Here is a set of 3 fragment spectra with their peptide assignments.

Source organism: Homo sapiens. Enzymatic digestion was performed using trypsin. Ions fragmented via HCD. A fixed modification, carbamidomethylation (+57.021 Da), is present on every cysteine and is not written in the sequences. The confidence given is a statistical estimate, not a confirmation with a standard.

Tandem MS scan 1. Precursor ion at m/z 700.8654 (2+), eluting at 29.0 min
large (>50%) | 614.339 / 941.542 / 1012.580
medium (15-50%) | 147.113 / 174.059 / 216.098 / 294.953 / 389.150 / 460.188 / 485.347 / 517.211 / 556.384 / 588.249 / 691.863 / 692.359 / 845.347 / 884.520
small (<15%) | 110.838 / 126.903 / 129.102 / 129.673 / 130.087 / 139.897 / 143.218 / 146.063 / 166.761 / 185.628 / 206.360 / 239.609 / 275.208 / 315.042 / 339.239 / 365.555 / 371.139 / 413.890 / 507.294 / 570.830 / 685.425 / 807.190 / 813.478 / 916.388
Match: (ac)-MSQAGAQEAPIKK, 99%
Chemical formula: C59H101N17O20S | Intensity explained: 88% | Protein match: Musculoskeletal embryonic nuclear protein 1 (MUSTN1, Q8IVN3) | Location: 1-13 | Neutral mass: 1399.716 Da
Annotated peaks:
941.54,y9
614.34,y12++
1012.58,y10
485.35,y4
216.10,int(SQ)
460.19,b4
389.15,b3
692.36,p-NH3++
556.38,y5
517.21,b5
588.25,b6
174.06,b1
884.52,y8
691.86,p-H2O++
845.35,b8
147.11,y1
371.14,b3-H2O
813.48,y7
275.21,y2
570.83,y11++
685.43,y6
916.39,b9
339.24,int(PIK)
129.10,y1-H2O
146.06,a1
130.09,y1-NH3

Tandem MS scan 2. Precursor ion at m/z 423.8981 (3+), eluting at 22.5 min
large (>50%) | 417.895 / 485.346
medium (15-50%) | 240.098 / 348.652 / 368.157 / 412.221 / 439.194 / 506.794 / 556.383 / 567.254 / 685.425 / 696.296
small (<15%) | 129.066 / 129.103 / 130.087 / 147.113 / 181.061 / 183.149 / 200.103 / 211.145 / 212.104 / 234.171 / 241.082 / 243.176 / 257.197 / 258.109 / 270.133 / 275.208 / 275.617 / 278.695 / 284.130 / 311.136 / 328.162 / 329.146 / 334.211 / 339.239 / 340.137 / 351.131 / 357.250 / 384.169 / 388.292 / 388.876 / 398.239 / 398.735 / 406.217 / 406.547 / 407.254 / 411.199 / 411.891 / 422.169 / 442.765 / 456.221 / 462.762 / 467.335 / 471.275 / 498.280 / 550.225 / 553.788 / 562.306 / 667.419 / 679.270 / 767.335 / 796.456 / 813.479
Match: (ac)-SQAGAQEAPIKK, 99%
Chemical formula: C54H92N16O19 | Intensity explained: 81% | Protein match: Musculoskeletal embryonic nuclear protein 1 (MUSTN1, Q8IVN3) | Location: 2-13 | Neutral mass: 1268.672 Da
Annotated peaks:
417.90,p-H2O+++
485.35,y4
506.79,y10++
439.19,b5-H2O
696.30,b7-H2O
368.16,b4-H2O
240.10,b2-H2O
685.43,y6
567.25,b6-H2O
556.38,y5
278.70,y5++
129.07,int(AG)
243.18,y4++
311.14,b3-H2O
275.21,y2
129.10,y1-H2O
471.28,y9++
241.08,b2-NH3
339.24,int(PIK)
147.11,y1
398.74,y7-NH3++
334.21,y6-H2O++
258.11,b2
562.31,y11-NH3++
388.29,y3
462.76,y9-NH3++
667.42,y6-H2O
767.34,b8-H2O
498.28,y10-NH3++
130.09,y1-NH3
398.24,y7-H2O++
200.10,int(QA)
257.20,y2-H2O
183.15,int(PI-CO)
467.34,y4-H2O
442.77,y8++
329.15,b3
796.46,y7-NH3
211.15,int(PI)
328.16,int(QAGA)
813.48,y7

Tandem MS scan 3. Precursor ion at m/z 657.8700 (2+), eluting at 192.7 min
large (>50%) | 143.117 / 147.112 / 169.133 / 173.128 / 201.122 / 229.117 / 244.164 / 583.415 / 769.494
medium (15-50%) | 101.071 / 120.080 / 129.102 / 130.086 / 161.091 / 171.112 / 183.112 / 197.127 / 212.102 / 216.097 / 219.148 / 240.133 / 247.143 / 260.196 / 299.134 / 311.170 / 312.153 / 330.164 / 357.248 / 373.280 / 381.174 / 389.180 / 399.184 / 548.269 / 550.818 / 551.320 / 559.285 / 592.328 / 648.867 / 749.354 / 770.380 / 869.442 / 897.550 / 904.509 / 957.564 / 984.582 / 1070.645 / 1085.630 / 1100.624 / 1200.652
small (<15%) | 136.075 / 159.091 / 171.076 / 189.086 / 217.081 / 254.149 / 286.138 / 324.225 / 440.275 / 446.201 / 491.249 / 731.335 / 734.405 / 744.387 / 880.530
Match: LDTSQWPLLLK at M+1, 90%
Chemical formula: C62H100N14O17 | Intensity explained: 48% | Protein match: H/ACA ribonucleoprotein complex subunit DKC1 (DKC1, O60832) | Location: 47-57 | Neutral mass: 1313.725 Da (M+1 peak)
Annotated peaks:
229.12,b2
583.42,y5
769.49,y6
147.11,y1
201.12,a2
260.20,y2
984.58,y8
1085.63,y9
101.07,imm. Q
129.10,y1-H2O
373.28,y3
897.55,y7
130.09,y1-NH3
1200.65,y10
330.16,b3
648.87,p-NH3++
216.10,int(SQ)
161.09,int(TS-CO)
399.18,b4-H2O
312.15,b3-H2O
217.08,int(DT)
189.09,int(TS)
324.23,int(PLL)
731.34,b6
159.09,imm. W
171.08,int(TS-H2O)
880.53,y7-NH3